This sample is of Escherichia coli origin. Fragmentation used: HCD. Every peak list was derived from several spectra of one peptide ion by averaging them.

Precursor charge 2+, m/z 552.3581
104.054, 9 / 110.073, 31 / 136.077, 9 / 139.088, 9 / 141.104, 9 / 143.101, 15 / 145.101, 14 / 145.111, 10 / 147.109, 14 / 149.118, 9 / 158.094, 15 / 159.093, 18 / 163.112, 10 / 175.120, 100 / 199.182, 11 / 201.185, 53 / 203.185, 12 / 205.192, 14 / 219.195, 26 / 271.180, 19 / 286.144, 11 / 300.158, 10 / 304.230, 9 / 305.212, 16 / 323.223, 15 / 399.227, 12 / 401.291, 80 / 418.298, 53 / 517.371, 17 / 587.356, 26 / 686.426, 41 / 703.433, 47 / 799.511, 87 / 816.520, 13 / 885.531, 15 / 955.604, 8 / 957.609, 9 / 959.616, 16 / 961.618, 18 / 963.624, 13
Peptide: [iTRAQ8plex]-LVADLIR
Estimated confidence: 99%
Modifications: an iTRAQ 8-plex tag on the N-terminus; Calculated mass: 1102.7017 Da; Matched intensity: 50%; Backbone bonds with an ion: 5 of 6; Protein's organism: Escherichia coli
What each peak is: 158.094 is y1-NH3 | 175.120 is y1 | 271.180 is y2-NH3 | 286.144 is internal VAD | 300.158 is internal ADL | 305.212 is intact tag | 399.227 is internal VADL | 401.291 is y3 | 418.298 is b1 | 517.371 is b2 | 587.356 is y5 | 686.426 is y6 | 703.433 is b4 | 816.520 is b5